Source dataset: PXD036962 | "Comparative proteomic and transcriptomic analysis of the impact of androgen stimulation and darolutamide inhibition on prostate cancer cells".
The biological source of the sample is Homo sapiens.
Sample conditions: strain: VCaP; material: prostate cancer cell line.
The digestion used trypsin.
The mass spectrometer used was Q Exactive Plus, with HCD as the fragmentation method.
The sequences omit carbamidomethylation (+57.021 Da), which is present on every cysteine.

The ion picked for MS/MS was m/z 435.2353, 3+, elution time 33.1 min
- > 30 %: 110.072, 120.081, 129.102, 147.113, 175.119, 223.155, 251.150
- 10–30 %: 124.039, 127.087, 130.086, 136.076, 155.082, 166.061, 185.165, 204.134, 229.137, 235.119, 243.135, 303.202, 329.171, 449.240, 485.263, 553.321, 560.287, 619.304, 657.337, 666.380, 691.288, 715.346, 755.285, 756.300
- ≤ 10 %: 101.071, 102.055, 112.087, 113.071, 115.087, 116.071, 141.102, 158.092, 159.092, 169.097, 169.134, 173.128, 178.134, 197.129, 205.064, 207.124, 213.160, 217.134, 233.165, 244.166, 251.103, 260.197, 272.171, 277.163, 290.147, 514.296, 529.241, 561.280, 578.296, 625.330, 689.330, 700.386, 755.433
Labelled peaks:
147.11	y1
260.20	y2
578.30	y5
251.15	b2
485.26	b4
243.14	b4^2
449.24	b8^2
129.10	y1-H2O
130.09	y1-NH3
514.30	y5-CH4SO
689.33	y6-NH3
223.16	a2
101.07	immonium Q
110.07	immonium H
Assignment: HIPHIQGNM(+15.99)IK (near certain, 99%)
Molecular formula: C57H94N18O15S | Error: -2.0 ppm | Matched intensity: 39% | Bond coverage: 6 of 10 | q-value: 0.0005 | From protein: Solute carrier family 15 member 2 (SLC15A2, Q16348) | Taxon: Homo sapiens